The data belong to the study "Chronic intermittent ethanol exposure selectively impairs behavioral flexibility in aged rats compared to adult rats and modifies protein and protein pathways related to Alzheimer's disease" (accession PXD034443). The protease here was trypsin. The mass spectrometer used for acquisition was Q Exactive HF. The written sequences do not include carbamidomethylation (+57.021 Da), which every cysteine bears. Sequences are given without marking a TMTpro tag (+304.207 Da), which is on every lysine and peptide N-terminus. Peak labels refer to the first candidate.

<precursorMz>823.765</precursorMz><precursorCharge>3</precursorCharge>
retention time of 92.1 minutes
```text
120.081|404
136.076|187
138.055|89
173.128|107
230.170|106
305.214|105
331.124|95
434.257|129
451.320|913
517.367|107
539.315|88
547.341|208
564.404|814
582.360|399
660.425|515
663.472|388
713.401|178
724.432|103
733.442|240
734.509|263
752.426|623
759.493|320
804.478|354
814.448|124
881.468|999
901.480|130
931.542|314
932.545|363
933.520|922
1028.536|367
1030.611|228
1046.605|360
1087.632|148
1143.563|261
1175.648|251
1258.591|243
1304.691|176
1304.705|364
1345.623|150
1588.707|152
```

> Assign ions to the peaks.
b6+ 933.520
y1+ 451.320
y2+ 582.360
b7+ 1046.605
b5+ 804.478
b8+ 1175.648
b4+ 733.442
Y immonium 136.076
y3+ 713.401
b9+ 1304.691
y5+ 901.480
y4+ 814.448
b2+ 517.367
tag ion 305.214

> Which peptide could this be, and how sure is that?
VISEAELEEYTSTMMK (0.99)

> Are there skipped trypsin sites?
It has none.